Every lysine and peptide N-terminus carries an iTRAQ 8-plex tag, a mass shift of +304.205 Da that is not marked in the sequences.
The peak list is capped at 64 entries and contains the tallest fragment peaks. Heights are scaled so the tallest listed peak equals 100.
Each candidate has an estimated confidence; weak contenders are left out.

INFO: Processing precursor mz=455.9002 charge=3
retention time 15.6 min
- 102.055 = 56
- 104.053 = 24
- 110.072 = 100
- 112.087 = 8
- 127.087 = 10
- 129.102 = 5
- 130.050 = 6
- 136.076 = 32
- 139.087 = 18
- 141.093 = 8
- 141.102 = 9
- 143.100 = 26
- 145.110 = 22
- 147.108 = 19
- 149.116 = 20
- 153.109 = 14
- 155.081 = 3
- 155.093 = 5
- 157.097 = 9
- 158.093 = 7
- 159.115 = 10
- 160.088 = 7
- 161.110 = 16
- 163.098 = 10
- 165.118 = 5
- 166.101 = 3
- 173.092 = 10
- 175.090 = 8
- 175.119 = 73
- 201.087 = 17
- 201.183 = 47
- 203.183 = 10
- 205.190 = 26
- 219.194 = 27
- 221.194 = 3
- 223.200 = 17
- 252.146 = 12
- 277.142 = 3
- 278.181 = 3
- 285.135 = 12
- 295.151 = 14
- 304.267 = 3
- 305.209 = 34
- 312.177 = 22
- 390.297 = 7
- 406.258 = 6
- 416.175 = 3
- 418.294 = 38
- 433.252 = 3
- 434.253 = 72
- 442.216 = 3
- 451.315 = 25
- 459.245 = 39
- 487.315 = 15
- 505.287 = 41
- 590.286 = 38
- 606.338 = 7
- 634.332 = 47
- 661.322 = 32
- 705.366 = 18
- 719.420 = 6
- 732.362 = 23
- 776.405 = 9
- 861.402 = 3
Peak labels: y1 at 175.12; y2 at 312.18; y3 at 459.25; y4 at 590.29; y5 at 661.32; y6 at 732.36; y7 at 861.40; b1 at 434.25; b2 at 505.29; b3 at 634.33; b4 at 705.37; b5 at 776.41; y1-NH3 at 158.09; y2-NH3 at 295.15; y3-NH3 at 442.22; a1 at 406.26; a3 at 606.34; AE-CO internal at 173.09; AE internal at 201.09; FH internal at 285.14; MFH internal at 416.18; E immonium at 102.06; M immonium at 104.05; H immonium at 110.07; R-NH3 immonium at 112.09; tag ion at 305.21
Proposed peptide: EAEAAMFHR (99%)
Mods: only the fixed ones
Molecular formula: C52[13C]7H92N17[15N]O17S
Monoisotopic mass: 1364.6814 Da
Precursor error: -1.9 ppm
Explained intensity: 59%
Cleavages seen: 8 of 8
Precursor neutral mass: 1364.679 Da
Residues whose order the peaks leave open: none

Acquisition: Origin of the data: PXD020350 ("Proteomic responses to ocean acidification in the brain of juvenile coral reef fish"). The sample originates from Acanthochromis polyacanthus. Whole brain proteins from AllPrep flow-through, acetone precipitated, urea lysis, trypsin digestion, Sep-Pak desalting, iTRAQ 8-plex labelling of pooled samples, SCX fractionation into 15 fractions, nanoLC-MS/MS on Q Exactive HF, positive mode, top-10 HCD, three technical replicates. Recorded for this sample: material: whole brain; time: juvenile, 5 weeks old; extract: protein, tryptic peptides, SCX fractionated; mixed channels: control and elevated CO2 (short-term, long-term, inter-generational) for sensitive and tolerant parental phenotypes. The proteins were cleaved with trypsin. Data were collected on Q Exactive HF.